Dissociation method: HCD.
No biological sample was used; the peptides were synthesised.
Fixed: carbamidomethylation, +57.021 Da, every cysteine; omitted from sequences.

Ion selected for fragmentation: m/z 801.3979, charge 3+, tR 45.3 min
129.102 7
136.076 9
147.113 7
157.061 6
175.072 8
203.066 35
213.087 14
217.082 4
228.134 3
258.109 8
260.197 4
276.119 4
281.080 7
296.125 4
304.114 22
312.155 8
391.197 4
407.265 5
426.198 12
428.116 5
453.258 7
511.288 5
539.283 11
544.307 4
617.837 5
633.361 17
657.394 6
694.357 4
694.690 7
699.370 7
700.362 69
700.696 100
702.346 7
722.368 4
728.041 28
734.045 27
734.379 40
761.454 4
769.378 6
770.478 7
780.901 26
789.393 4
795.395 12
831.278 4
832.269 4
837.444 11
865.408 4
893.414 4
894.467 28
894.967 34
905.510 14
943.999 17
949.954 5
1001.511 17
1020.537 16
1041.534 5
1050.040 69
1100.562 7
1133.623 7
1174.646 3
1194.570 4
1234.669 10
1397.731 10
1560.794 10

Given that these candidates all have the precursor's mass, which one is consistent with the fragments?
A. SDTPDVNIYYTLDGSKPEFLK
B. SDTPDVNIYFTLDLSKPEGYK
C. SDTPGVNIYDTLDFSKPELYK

Option: A; peptide: SDTPDVNIYYTLDGSKPEFLK.

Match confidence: 99%
Fragment ions: y1 +K at 147.11 | y2 +L at 260.20 | y3 +F at 407.27 | y5 +PE at 633.36 | y6 +K at 761.45 | y8 +GS at 905.51 | y8^2 at 453.26 | y9 +D at 1020.54 | y10 +L at 1133.62 | y11 +T at 1234.67 | y11^2 at 617.84 | y12 +Y at 1397.73 | y12^2 at 699.37 | y13 +Y at 1560.79 | y13^2 at 780.90 | y14^2 +I at 837.44 | y15^2 +N at 894.47 | y16^2 +V at 944.00 | y17^2 +D at 1001.51 | y18^2 +P at 1050.04 | y18^3 at 700.36 | y19^2 +T at 1100.56 | y19^3 at 734.05 | b2 +SD at 203.07 | b3 +T at 304.11 | y1-18 at 129.10 | y18-17^2 at 1041.53 | a2 at 175.07 | a3 at 276.12 | precursor-18^3 at 795.40 | internal PD at 213.09 | internal DT at 217.08 | internal NI at 228.13 | internal PDV at 312.16 | internal NIY at 391.20 | internal PDVN at 426.20 | internal PDVNI at 539.28 | internal PDVNIY at 702.35 | imm(Y) at 136.08 | y18^3+i at 700.70 | y19^3+i at 734.38 | y15^2+i at 894.97